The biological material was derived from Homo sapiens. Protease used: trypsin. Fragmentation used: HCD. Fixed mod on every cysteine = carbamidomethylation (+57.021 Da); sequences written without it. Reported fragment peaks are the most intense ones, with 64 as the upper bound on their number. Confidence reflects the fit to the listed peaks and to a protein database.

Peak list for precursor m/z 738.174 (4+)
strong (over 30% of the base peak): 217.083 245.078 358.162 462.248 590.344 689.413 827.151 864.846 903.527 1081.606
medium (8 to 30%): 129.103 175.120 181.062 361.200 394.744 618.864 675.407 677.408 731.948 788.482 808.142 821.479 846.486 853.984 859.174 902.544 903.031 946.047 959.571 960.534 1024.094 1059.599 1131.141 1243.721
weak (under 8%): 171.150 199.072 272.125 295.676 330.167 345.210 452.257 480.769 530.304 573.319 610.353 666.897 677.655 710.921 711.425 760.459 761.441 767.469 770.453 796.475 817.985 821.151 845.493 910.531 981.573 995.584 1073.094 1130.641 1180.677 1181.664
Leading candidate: DEILGIANNRLIRIDLAVGDVVKTWR (firm, 99%)
Mods: none | Elemental formula: C131H221N39O38 | Theoretical neutral mass: 2948.6560 Da | Backbone bonds with an ion: 17 of 25 | Protein match: Fermitin family homolog 3 (FERMT3, Q86UX7) | Protein positions: 568-593 | Protein's organism: Homo sapiens | Measured neutral mass: 2948.667 Da | Order not fixed by the main ion series: D1-E2, A7-I14
Annotation: 245.078 = b2; 1081.606 = b20^2+; 864.846 = y23^3+; 827.151 = y22^3+; 590.344 = y4; 217.083 = a2; 462.248 = y3; 689.413 = y5; 358.162 = b3; 788.482 = y6; 960.534 = y8; 902.544 = y24^3+; 1243.721 = y11; 853.984 = b15^2+; 946.047 = b17^2+; 1024.094 = b19^2+; 175.120 = y1; 1131.141 = b21^2+; 394.744 = y6^2+; 361.200 = y2; 808.142 = y21^3+; 1059.599 = y9; 330.167 = a3; 1180.677 = b22^2+; 910.531 = b16^2+; 530.304 = y9^2+; 345.210 = y5^2+; 1073.094 = b20-17^2+; 770.453 = y20^3+; 295.676 = y4^2+; 995.584 = b18^2+; 1130.641 = y10; 573.319 = y4-17; 480.769 = y8^2+; 796.475 = b14^2+; 272.125 = int(VGD); 452.257 = y7^2+